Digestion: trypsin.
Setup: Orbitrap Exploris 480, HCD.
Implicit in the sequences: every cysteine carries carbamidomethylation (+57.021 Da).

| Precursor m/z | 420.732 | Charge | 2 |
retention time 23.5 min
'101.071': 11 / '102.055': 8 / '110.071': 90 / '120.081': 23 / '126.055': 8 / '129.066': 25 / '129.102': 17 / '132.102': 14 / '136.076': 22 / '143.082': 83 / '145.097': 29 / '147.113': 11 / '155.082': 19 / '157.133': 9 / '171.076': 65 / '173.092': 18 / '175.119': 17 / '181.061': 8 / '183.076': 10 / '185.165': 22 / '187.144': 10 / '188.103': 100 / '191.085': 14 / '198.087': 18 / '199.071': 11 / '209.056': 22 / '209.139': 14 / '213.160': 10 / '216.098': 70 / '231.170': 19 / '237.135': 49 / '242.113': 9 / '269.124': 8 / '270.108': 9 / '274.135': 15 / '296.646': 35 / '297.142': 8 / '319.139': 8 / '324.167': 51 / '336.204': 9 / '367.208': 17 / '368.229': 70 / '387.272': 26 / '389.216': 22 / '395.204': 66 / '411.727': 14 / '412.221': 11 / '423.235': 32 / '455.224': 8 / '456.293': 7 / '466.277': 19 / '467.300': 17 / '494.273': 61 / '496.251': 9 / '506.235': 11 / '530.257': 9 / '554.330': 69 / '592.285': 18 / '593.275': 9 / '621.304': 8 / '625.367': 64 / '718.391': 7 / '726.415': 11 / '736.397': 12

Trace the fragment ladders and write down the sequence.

The precursor appears at m/z 420.732 with charge 2+; its neutral mass is 839.449 Da.

For the y series, read from the C-terminus and start from water plus a proton (19.018):
y1 132.102: +113.084 = L/I
y2 231.170: +99.068 = V
y3 368.229: +137.059 = H
y4 467.300: +99.071 = V
y5 554.330: +87.030 = S
y6 625.367: +71.037 = A
y7 726.415: +101.048 = T
Whole peptide (MH+) minus the last y ion: 114.04 = N

We match the spectrum to NTASVHVL, calculated mass 839.450 Da. The steps do not tell L from I, so the letters chosen there are not shown by the ladders.

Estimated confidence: 0.99
Peak identities: 110.07 (imm. H) | 132.10 (y1) | 145.10 (internal-TA-CO) | 155.08 (internal-TA-H2O) | 173.09 (internal-TA) | 188.10 (a2) | 198.09 (b2-H2O) | 199.07 (b2-NH3) | 209.14 (internal-VH-CO) | 213.16 (y2-H2O) | 216.10 (b2) | 231.17 (y2) | 237.14 (internal-VH) | 269.12 (b3-H2O) | 270.11 (b3-NH3) | 296.65 (b6-H2O²⁺) | 324.17 (internal-SVH) | 336.20 (internal-VHV) | 368.23 (y3) | 395.20 (internal-ASVH) | 411.73 (parent-H2O²⁺) | 412.22 (parent-NH3²⁺) | 423.24 (internal-SVHV) | 455.22 (b5-H2O) | 467.30 (y4) | 554.33 (y5) | 592.29 (b6-H2O) | 625.37 (y6) | 726.42 (y7)